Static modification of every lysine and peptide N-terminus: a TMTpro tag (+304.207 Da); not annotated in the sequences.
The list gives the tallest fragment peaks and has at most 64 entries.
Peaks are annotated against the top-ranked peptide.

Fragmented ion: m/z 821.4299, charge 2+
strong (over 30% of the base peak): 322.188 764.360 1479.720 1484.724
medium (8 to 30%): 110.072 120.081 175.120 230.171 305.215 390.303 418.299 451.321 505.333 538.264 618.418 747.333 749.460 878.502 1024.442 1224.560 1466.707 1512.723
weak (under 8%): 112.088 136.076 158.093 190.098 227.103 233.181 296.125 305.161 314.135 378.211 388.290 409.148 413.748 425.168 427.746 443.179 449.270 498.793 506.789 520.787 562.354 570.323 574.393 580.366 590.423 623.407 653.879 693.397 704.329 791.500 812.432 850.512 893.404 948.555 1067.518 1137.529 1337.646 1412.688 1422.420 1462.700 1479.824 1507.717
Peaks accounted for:
immonium R-NH3	112.088
immonium F	120.081
y1-NH3+	158.093
y1+	175.120
internal EP	227.103
internal PES-H2O	296.125
y2-NH3+	305.161
cleaved tag	305.215
internal PES	314.135
y2+	322.188
a1+	390.303
b1+	418.299
internal EPES	443.179
b2+	505.333
y4+	538.264
a3+	590.423
b3+	618.418
y6-NH3+	747.333
b4+	749.460
y6+	764.360
p-H2O++	812.432
a5+	850.512
b5+	878.502
y7+	893.404
y8+	1024.442
y9+	1137.529
y10+	1224.560
Interpretation: LSLMEPESEFR
Match confidence: confident, 99%
Modified residues: only the fixed ones
Calculated mass: 1640.8404 Da
Bonds covered: 8 of 10
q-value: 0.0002
Protein: Perilipin-1 (Plin1, Q8CGN5)
Residues: 409-419
Organism: Mus musculus
Stretches of unproven order: P6-E7, S8-E9

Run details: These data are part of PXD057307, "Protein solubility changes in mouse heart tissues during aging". The sample originates from Mus musculus. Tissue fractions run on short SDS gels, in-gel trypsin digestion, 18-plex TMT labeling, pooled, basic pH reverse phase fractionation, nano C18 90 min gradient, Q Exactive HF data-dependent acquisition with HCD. Sample details: material: heart tissue; fraction: 31. The proteins underwent trypsin digestion. Instrument: Q Exactive HF, HCD.